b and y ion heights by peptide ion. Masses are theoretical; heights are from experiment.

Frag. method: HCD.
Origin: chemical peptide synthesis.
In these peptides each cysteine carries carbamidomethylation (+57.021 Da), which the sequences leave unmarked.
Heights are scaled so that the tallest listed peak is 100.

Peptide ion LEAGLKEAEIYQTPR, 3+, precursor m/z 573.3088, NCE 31
175.1190 / 12 (y1)
243.1339 / 61 (b2)
251.1426 / 3 (y4++)
272.1717 / 19 (y2)
314.1711 / 7 (b3)
332.6743 / 14 (y5++)
371.1925 / 6 (b4)
373.2194 / 39 (y3)
389.2163 / 4 (y6++)
406.7292 / 2 (b8++)
501.2780 / 66 (y4)
609.3243 / 3 (b11++)
617.8250 / 20 (y10++)
664.3413 / 91 (y5)
674.3670 / 8 (y11++)
702.8777 / 10 (y12++)
738.3963 / 100 (y13++)
741.4141 / 10 (b7)
777.4254 / 26 (y6)
802.9175 / 32 (y14++)
812.4512 / 17 (b8)
906.4680 / 17 (y7)
941.4938 / 43 (b9)
977.5051 / 22 (y8)
1054.5779 / 15 (b10)
1106.5476 / 23 (y9)
1234.6426 / 3 (y10)

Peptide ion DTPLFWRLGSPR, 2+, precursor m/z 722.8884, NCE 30
175.1190 / 3 (y1)
217.0819 / 1 (b2)
272.1717 / 2 (y2)
314.1347 / 2 (b3)
359.2037 / 1 (y3)
416.2252 / 2 (y4)
427.2187 / 1 (b4)
509.7827 / 1 (y8++)
529.3093 / 3 (y5)
574.2871 / 1 (b5)
614.8511 / 9 (y10++)
665.3749 / 100 (y11++)
871.4897 / 1 (y7)
916.4676 / 2 (b7)
1173.6051 / 2 (b10)

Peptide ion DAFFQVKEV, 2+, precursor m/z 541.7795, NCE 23
118.0863 / 22 (y1)
187.0713 / 25 (b2)
334.1397 / 61 (b3)
375.2238 / 49 (y3)
448.7475 / 64 (y7++)
474.2922 / 44 (y4)
602.3508 / 56 (y5)
609.2667 / 13 (b5)
708.3351 / 26 (b6)
749.4192 / 100 (y6)
896.4876 / 46 (y7)
965.4727 / 25 (b8)

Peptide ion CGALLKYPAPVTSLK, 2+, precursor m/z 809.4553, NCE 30
147.1128 / 17 (y1)
218.0594 / 10 (b2)
260.1969 / 10 (y2)
289.0965 / 87 (b3)
347.2289 / 12 (y3)
402.1806 / 70 (b4)
448.2766 / 20 (y4)
515.2646 / 40 (b5)
536.2864 / 9 (b10++)
552.3266 / 3 (y10++)
585.8206 / 3 (b11++)
643.3596 / 17 (b6)
644.3978 / 30 (y6)
665.4106 / 6 (y12++)
700.9292 / 3 (y13++)
715.4349 / 5 (y7)
729.4399 / 2 (y14++)
806.4229 / 43 (b7)
812.4876 / 100 (y8)
974.5128 / 18 (b9)
975.5510 / 90 (y9)
1103.6459 / 58 (y10)
1170.6340 / 9 (b11)
1216.7300 / 31 (y11)
1329.8141 / 9 (y12)
1358.7137 / 3 (b13)
1471.7977 / 2 (b14)

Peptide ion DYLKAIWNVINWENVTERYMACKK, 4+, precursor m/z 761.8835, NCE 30
147.1128 / 7 (y1)
279.0975 / 7 (b2)
392.1816 / 3 (b3)
435.2384 / 2 (y3)
502.7636 / 18 (b8++)
552.2979 / 12 (b9++)
572.2728 / 5 (y13+++)
593.7890 / 2 (y9++)
643.3232 / 2 (y10++)
647.9818 / 3 (y15+++)
700.3447 / 8 (y11++)
704.3978 / 17 (b6)
719.0190 / 3 (y17+++)
764.8660 / 19 (y12++)
857.9056 / 40 (y13++)
890.4771 / 17 (b7)
914.9271 / 100 (y14++)
922.8121 / 3 (y22+++)
971.4691 / 43 (y15++)
1004.5200 / 22 (b8)
1021.0034 / 6 (y16++)
1103.5884 / 15 (b9)

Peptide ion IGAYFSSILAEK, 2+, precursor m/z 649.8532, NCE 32
147.1128 / 9 (y1)
171.1128 / 100 (b2)
242.1499 / 80 (b3)
276.1554 / 11 (y2)
347.1925 / 32 (y3)
405.2133 / 8 (b4)
447.7502 / 2 (y8++)
460.2766 / 32 (y4)
529.2819 / 3 (y9++)
552.2817 / 3 (b5)
564.8004 / 1 (y10++)
573.3607 / 9 (y5)
593.3112 / 1 (y11++)
639.3137 / 1 (b6)
660.3926 / 21 (y6)
726.3457 / 2 (b7)
747.4247 / 72 (y7)
839.4298 / 2 (b8)
894.4931 / 83 (y8)
952.5139 / 1 (b9)
1023.5510 / 1 (b10)
1057.5564 / 34 (y9)
1128.5935 / 16 (y10)
1185.6150 / 48 (y11)

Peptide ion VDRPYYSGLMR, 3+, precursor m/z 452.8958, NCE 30
175.1190 / 23 (y1)
210.1254 / 3 (y3++)
215.1026 / 1 (b2)
282.1521 / 3 (y5++)
306.1594 / 24 (y2)
316.1635 / 3 (b5++)
371.2037 / 10 (b3)
397.6952 / 3 (b6++)
419.2435 / 14 (y3)
468.2565 / 3 (b4)
476.2650 / 63 (y4)
493.7419 / 2 (y8++)
563.2970 / 100 (y5)
571.7924 / 28 (y9++)
629.3058 / 57 (y10++)
631.3198 / 70 (b5)
726.3604 / 13 (y6)
794.3832 / 18 (b6)
881.4152 / 1 (b7)
889.4236 / 3 (y7)
938.4366 / 3 (b8)
986.4764 / 7 (y8)

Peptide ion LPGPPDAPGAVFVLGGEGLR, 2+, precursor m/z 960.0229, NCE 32
175.1190 / 16 (y1)
211.1441 / 17 (b2)
268.1656 / 9 (b3)
345.2245 / 15 (y3)
474.2671 / 6 (y4)
577.2980 / 17 (b6)
588.3100 / 22 (y6)
648.3351 / 14 (b7)
701.3940 / 7 (y7)
777.9174 / 7 (y16++)
800.4625 / 13 (y8)
826.4437 / 89 (y17++)
854.9545 / 21 (y18++)
903.4809 / 35 (y19++)
947.5309 / 18 (y9)
1046.5994 / 14 (y10)
1174.6578 / 8 (y12)
1271.7107 / 100 (y13)
1331.7358 / 7 (b14)
1342.7478 / 36 (y14)
1457.7747 / 7 (y15)
1554.8275 / 26 (y16)
1708.9017 / 15 (y18)

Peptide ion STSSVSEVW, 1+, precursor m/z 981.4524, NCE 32
189.0870 / 79 (b2)
205.0972 / 94 (y1)
304.1656 / 100 (y2)
363.1510 / 46 (b4)
462.2195 / 51 (b5)
520.2402 / 36 (y4)
549.2515 / 50 (b6)
678.2941 / 30 (b7)

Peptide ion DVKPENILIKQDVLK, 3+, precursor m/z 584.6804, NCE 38
147.1128 / 100 (y1)
215.1026 / 23 (b2)
260.1969 / 55 (y2)
285.1501 / 2 (b5++)
343.1976 / 4 (b3)
359.2653 / 31 (y3)
365.7265 / 10 (y6++)
422.2686 / 7 (y7++)
440.2504 / 2 (b4)
474.2922 / 31 (y4)
478.8106 / 4 (y8++)
535.3526 / 3 (y9++)
569.2930 / 12 (b5)
575.8452 / 2 (b10++)
592.3741 / 8 (y10++)
602.3508 / 52 (y5)
639.8745 / 4 (b11++)
656.8954 / 11 (y11++)
683.3359 / 54 (b6)
705.4218 / 53 (y12++)
730.4457 / 84 (y6)
769.4692 / 12 (y13++)
796.4199 / 33 (b7)
843.5298 / 64 (y7)
909.5040 / 10 (b8)
956.6139 / 49 (y8)
1022.5881 / 6 (b9)
1069.6980 / 8 (y9)
1183.7408 / 12 (y10)
1278.7416 / 2 (b11)
1312.7834 / 5 (y11)
1409.8362 / 2 (y12)